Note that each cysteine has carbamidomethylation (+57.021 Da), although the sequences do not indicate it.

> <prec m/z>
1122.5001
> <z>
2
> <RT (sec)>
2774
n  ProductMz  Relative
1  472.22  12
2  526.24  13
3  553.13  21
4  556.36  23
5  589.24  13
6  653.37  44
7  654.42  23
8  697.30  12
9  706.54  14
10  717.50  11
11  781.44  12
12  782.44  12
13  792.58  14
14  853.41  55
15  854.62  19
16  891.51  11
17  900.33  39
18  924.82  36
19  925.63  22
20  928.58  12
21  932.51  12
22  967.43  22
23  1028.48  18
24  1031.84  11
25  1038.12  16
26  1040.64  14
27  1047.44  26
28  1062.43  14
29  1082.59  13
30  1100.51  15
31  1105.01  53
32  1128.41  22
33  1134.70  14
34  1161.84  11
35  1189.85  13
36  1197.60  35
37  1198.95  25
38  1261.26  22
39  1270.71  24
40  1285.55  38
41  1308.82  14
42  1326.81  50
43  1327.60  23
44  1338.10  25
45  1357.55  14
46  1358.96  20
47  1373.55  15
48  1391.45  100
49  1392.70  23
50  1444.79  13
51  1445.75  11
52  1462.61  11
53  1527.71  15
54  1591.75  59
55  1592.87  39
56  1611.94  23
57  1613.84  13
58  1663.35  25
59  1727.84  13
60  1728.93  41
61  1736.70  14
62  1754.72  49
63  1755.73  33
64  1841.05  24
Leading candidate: GCDALNSSLECLAAEYPM[Oxidation]VK
Probability correct: 0.99
Modifications: oxidation on M18 | Protein: Phosducin (Pdc, P20942) | Residues: 147-166 | Taxon: Rattus norvegicus | Precursor neutral mass: 2242.986 Da | Order not fixed by the main ion series: G1-A4, S7-L9, C11-A13, P17-K20
Fragment ions: y4-H2O at 472.22, y5 at 653.37, y5 iso1 at 654.42, y6 at 782.44, y7 at 853.41, b9-H2O at 900.33, b10 at 1047.44, y10 at 1197.60, y11 at 1326.81, b13-H2O at 1373.55, b14 at 1462.61, b15 at 1591.75, b15 iso1 at 1592.87, y14 at 1613.84, y15 at 1727.84, b16-H2O at 1736.70, b16 at 1754.72, b16 iso1 at 1755.73, y16 at 1841.05

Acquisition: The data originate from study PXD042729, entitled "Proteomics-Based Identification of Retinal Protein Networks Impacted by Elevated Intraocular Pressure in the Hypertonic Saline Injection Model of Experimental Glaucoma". The analysed material came from Rattus norvegicus. The sample: strain: Brown Norway; material: retina; health: ocular hypertension; treatment: hypertonic saline episcleral vein injection; time: 3 weeks after ocular hypertension. The proteins had been digested by trypsin. Analysis was carried out on LTQ Orbitrap Velos. Expect fragment mass errors of up to 0.5 m/z.